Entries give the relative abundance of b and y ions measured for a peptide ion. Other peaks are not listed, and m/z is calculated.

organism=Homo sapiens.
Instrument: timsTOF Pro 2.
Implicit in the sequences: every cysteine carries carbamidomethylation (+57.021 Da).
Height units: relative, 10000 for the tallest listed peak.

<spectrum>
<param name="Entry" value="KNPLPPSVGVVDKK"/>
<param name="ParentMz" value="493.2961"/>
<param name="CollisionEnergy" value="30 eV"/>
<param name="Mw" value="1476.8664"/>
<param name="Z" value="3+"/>
<m_z>275.208 323.200 340.198 390.235 453.282 464.777 489.303 513.303 550.335 588.372 618.372 645.393 647.388 734.420 744.461 831.493 833.488 890.509 928.546 989.578 1025.599 1138.683</m_z>
<ab>6143 6748 3374 3735 5181 6567 4158 7227 3855 6567 4397 10000 4397 4880 8613 3613 4458 2952 4578 2529 5903 602</ab>
<label>"y2+" "y6++" "b3+" "y3+" "b4+" "y9++" "y4+" "y10++" "b5+" "y5+" "y12++" "y6+" "b6+" "b7+" "y7+" "y8+" "b8+" "b9+" "y9+" "b10+" "y10+" "y11+"</label>
</spectrum>

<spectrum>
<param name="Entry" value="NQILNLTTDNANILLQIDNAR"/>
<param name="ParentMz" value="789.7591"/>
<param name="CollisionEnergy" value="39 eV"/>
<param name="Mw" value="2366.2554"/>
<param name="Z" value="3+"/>
<m_z>243.109 246.156 356.193 358.688 360.199 415.230 469.277 471.772 475.226 528.314 583.320 585.336 588.310 696.404 716.369 735.389 797.452 829.453 836.437 892.979 898.499 942.537 950.000 1006.542 1013.526 1055.621 1127.569 1169.664 1198.606 1240.701 1312.649 1354.744 1425.733 1469.771 1538.817 1570.818 1671.866</m_z>
<ab>924 664 606 837 2108 645 943 1251 4351 568 626 424 5151 1685 10000 818 491 5947 876 481 886 4177 809 828 905 905 529 1223 1328 914 327 674 789 298 693 500 568</ab>
<label>"b2+" "y2+" "b3+" "y6++" "y3+" "y7++" "b4+" "y8++" "y4+" "y9++" "b5+" "y10++" "y5+" "b6+" "y6+" "y13++" "b7+" "y7+" "y15++" "y16++" "b8+" "y8+" "y17++" "y18++" "b9+" "y9+" "b10+" "y10+" "b11+" "y11+" "b12+" "y12+" "b13+" "y13+" "b14+" "y14+" "y15+"</label>
</spectrum>

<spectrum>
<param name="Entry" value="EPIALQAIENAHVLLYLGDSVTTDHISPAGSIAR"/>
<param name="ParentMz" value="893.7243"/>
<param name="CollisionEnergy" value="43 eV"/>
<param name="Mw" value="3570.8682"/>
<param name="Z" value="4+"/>
<m_z>340.187 411.224 503.294 504.783 524.308 574.331 612.820 644.338 652.366 663.344 671.383 712.878 723.404 758.416 806.956 813.908 842.418 871.500 888.488 898.961 980.492 1008.559 1037.034 1079.573 1093.576 1123.585 1143.110 1247.158 1325.681 1424.749 1460.762 1581.333 1683.830</m_z>
<ab>3599 10000 4126 9893 2856 3704 3916 1534 3386 5024 4126 5820 2805 7671 4180 3545 4285 3916 6294 3123 4392 3069 4338 8887 2964 4443 6455 4443 3069 3386 1534 476 3386</ab>
<label>"b3+" "b4+" "y5+" "y10++" "b5+" "y6+" "y12++" "b12++" "b6+" "y13++" "y7+" "y14++" "b7+" "y8+" "b15++" "y16++" "y17++" "y9+" "b16++" "y18++" "y19++" "y10+" "y20++" "b10+" "y21++" "y11+" "y22++" "y24++" "y13+" "y14+" "y28++" "y30++" "y17+"</label>
</spectrum>

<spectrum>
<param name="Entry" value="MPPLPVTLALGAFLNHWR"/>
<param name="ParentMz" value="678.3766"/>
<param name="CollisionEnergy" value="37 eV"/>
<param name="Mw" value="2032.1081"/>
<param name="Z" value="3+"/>
<m_z>472.248 557.301 612.300 635.359 699.886 725.384 736.406 797.946 849.490 872.453 903.015 943.490 951.541 1000.511 1184.632 1297.716 1398.764 1594.885</m_z>
<ab>10000 7534 5137 7876 7944 3220 5410 8286 3972 1576 5342 4795 7261 6851 2739 2397 2192 3835</ab>
<label>"y7++" "y9++" "y4+" "b6+" "y12++" "y5+" "b7+" "y14++" "b8+" "y6+" "y16++" "y7+" "y17++" "y8+" "y10+" "y11+" "y12+" "y14+"</label>
</spectrum>

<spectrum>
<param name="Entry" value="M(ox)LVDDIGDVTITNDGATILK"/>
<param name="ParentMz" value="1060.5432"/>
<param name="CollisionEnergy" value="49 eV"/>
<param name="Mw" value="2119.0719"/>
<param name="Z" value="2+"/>
<m_z>260.197 261.127 360.195 373.281 474.329 475.222 590.249 602.387 703.333 717.414 760.355 831.457 875.382 932.505 974.450 1045.589 1075.498 1146.636 1188.582 1245.705 1360.732 1417.753 1518.699 1530.837 1646.758</m_z>
<ab>4355 8120 6880 5376 4141 3765 7529 1344 10000 3926 5054 3171 2419 4517 2581 1613 5430 3708 3547 8335 1666 3494 2957 2097 2473</ab>
<label>"y2+" "b2+" "b3+" "y3+" "y4+" "b4+" "b5+" "y6+" "b6+" "y7+" "b7+" "y8+" "b8+" "y9+" "b9+" "y10+" "b10+" "y11+" "b11+" "y12+" "y13+" "y14+" "b14+" "y15+" "b16+"</label>
</spectrum>

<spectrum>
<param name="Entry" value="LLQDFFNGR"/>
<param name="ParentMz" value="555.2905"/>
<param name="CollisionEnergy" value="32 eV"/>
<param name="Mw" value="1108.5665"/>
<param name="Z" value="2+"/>
<m_z>232.140 346.183 355.234 493.252 640.320 755.347 764.398 883.406 996.490</m_z>
<ab>2861 4377 2053 3521 6724 10000 831 4817 734</ab>
<label>"y2+" "y3+" "b3+" "y4+" "y5+" "y6+" "b6+" "y7+" "y8+"</label>
</spectrum>

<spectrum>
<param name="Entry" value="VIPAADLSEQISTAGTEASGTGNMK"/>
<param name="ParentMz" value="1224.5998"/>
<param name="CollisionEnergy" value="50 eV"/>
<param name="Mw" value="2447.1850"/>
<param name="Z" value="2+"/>
<m_z>392.196 449.218 452.287 550.265 567.314 607.287 680.398 694.319 765.356 767.430 894.399 1024.531 1052.468 1123.505 1137.615 1224.552 1224.647 1311.584 1396.732</m_z>
<ab>10000 7095 6240 4871 7690 5127 8291 7690 2991 8291 3076 5728 6582 4871 3162 1794 5640 6152 6494</ab>
<label>"y3+" "y4+" "b5+" "y5+" "b6+" "y6+" "b7+" "y7+" "y8+" "b8+" "y9+" "b10+" "y11+" "y12+" "b11+" "y13+" "b12+" "y14+" "b14+"</label>
</spectrum>

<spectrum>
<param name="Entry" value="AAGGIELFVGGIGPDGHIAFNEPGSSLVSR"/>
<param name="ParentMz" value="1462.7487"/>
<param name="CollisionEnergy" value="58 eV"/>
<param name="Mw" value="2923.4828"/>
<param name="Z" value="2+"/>
<m_z>759.404 802.442 858.472 931.484 1142.620 1192.596 1263.633 1570.797 1661.865</m_z>
<ab>4695 5508 10000 3979 3572 6733 3877 2551 919</ab>
<label>"b8+" "y8+" "b9+" "y9+" "b13+" "y11+" "y12+" "y15+" "b18+"</label>
</spectrum>

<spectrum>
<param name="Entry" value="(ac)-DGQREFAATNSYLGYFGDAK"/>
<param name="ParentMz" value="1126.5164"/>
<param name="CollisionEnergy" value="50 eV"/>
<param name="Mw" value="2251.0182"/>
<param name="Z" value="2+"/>
<m_z>499.226 700.330 775.337 1033.499 1120.531 1132.502 1234.574 1335.622</m_z>
<ab>7920 8813 6831 5645 10000 6831 6338 4060</ab>
<label>"b4+" "y6+" "b6+" "y9+" "y10+" "b10+" "y11+" "y12+"</label>
</spectrum>